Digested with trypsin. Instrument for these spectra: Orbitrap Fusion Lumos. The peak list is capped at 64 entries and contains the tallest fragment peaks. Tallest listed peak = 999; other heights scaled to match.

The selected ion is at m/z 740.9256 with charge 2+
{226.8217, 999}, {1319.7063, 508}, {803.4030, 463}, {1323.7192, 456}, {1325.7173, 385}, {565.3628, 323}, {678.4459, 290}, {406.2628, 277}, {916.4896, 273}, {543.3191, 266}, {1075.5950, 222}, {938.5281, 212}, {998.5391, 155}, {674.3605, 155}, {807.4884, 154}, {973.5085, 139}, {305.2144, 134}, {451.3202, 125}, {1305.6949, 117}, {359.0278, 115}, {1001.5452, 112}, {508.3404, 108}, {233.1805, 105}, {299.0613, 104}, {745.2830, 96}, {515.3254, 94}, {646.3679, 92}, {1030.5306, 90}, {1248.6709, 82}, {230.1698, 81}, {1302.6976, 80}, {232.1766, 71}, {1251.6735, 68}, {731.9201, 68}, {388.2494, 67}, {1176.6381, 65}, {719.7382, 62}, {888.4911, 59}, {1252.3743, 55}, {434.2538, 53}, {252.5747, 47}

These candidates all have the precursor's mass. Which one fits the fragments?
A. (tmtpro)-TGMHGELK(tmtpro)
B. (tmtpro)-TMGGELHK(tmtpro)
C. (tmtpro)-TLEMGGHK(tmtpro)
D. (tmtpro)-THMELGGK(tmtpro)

Final answer: D, (tmtpro)-THMELGGK(tmtpro).

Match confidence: 0.99
What each peak is: 305.2144 -> tag ion; 406.2628 -> b1; 451.3202 -> y1; 508.3404 -> y2; 515.3254 -> a2; 543.3191 -> b2; 565.3628 -> y3; 646.3679 -> a3; 674.3605 -> b3; 678.4459 -> y4; 731.9201 -> p-H2O++; 803.4030 -> b4; 807.4884 -> y5; 888.4911 -> a5; 916.4896 -> b5; 938.5281 -> y6; 973.5085 -> b6; 1030.5306 -> b7; 1075.5950 -> y7